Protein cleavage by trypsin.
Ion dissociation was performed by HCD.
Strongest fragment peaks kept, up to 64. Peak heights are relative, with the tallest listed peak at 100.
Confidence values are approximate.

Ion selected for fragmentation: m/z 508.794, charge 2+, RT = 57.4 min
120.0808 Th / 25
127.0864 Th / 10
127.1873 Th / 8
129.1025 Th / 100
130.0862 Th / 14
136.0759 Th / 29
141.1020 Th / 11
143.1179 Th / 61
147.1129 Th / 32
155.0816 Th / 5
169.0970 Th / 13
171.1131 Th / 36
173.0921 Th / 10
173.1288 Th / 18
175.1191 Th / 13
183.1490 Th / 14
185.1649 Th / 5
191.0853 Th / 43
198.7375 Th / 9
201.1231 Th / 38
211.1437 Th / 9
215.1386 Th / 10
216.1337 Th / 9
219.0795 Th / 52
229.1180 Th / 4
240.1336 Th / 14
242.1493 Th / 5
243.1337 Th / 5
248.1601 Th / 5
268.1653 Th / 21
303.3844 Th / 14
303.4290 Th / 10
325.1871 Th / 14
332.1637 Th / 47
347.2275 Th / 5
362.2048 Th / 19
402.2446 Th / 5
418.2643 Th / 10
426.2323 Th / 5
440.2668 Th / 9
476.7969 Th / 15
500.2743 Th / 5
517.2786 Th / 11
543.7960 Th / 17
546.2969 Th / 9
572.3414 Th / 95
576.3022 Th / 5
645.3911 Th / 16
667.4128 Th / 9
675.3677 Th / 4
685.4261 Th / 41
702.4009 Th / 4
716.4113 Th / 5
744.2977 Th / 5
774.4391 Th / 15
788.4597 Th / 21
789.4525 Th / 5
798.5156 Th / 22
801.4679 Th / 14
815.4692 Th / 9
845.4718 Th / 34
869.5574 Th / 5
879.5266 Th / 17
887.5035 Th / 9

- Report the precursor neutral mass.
  1015.573 Da. Working: subtract the proton mass 1.00728 from the m/z, then multiply by 2.

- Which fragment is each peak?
  129.10: y1-H2O; 130.09: y1-NH3; 147.11: y1; 155.08: b2-CH4SO; 191.09: a2; 219.08: b2; 248.16: y2; 268.17: b3-CH4SO; 325.19: internal-PIN; 332.16: b3; 362.20: y3; 426.23: internal-PINT; 476.80: p-CH4SO++; 500.27: p-NH3++; 572.34: y5; 667.41: y6-H2O; 685.43: y6; 798.52: y7; 869.56: y8

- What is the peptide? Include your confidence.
  M(+15.99)ALLPINTK [very strong]

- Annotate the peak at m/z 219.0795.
  Peak m/z 219.0795 -> b2: the first 2 residues (MA), charge 1+.

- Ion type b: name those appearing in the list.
  b2 and b3.

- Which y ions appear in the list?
  y1, y2, y3, y5, y6, y7 and y8.

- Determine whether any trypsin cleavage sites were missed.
  Missed cleavages: none.